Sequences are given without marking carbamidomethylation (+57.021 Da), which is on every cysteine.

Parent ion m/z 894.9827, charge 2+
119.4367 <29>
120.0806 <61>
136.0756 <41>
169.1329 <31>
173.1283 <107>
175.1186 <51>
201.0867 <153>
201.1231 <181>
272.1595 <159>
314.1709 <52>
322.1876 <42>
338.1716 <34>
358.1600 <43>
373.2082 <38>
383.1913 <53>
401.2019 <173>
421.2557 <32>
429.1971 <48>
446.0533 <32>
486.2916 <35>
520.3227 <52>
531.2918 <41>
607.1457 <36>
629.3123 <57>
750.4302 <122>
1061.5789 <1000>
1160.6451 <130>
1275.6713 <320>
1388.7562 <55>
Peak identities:
| m/z | ion |
|---|---|
| 175.1186 | y1 |
| 322.1876 | y2 |
| 421.2557 | y3 |
| 520.3227 | y4 |
| 750.4302 | y6 |
| 1061.5789 | y9 |
| 531.2918 | y9²⁺ |
| 1160.6451 | y10 |
| 1275.6713 | y11 |
| 1388.7562 | y12 |
| 201.1231 | b2 |
| 272.1595 | b3 |
| 401.2019 | b4 |
| 629.3123 | b6 |
| 383.1913 | b4-H2O |
| 173.1283 | a2 |
| 373.2082 | a4 |
| 201.0867 | int. AE |
| 314.1709 | int. LAE |
| 358.1600 | int. EID |
| 429.1971 | int. AEID |
| 120.0806 | imm. F |
Possible identities:
1) SLAEIDVPVDMVVVFR	firm
Modifications: none
Elemental formula: C81H133N19O24S
Precursor mass error: +0.9 ppm
Intensity explained: 93%
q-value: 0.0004
Precursor neutral mass: 1787.951 Da
Order not shown by the fragments: S1-L2, P8-D10, M11-V12

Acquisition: Proteins extracted in Laemmli buffer with DTT, sonication, 95 °C, then urea; SDS-PAGE in-gel tryptic digest; label-free nanoLC-MS/MS on C18 with Q Exactive HF, data-dependent top-20 HCD; X!Tandem search against metagenomes. Conditions of this sample: organism: microbial mat metagenome (Epsilon- and Gammaproteobacteria); material: filamentous microbial biofilm; setting: shallow-water marine gas vent, about 3 m depth; extract: total protein, Laemmli buffer and urea, in-gel trypsin digest; method: label-free nanoLC-MS/MS, C18, Q Exactive HF, data-dependent acquisition. Enzyme used for proteolysis: trypsin.